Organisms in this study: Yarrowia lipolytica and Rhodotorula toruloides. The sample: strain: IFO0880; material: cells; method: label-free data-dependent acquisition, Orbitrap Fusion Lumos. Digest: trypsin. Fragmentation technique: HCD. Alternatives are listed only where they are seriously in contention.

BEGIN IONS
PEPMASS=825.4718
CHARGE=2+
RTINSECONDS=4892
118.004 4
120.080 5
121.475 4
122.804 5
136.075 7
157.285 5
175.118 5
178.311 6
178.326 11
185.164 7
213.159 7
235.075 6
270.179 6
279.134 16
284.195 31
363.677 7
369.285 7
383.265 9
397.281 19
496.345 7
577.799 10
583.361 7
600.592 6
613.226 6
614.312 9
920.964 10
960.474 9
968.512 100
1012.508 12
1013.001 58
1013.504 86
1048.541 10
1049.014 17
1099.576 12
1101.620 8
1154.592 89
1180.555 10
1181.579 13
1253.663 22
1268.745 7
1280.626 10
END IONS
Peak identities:
175.118: y(1) +R
968.512: y(9)
1154.592: y(10) +W
577.799: y(10)++
1253.663: y(11) +V
213.159: b(2) +LV
284.195: b(3) +A
397.281: b(4) +L
496.345: b(5) +V
185.164: a(2)
369.285: a(4)
383.265: internal VALV
What it could be:
1. LVALVWPTNSPSLPR - high
Theoretical neutral mass: 1648.9301 Da; Mass error: -0.6 ppm; Intensity explained: 46%; Backbone bonds with an ion: 6 of 14; Measured neutral mass: 1648.929 Da; Order not fixed by the main ion series: L1-V2, P7-P14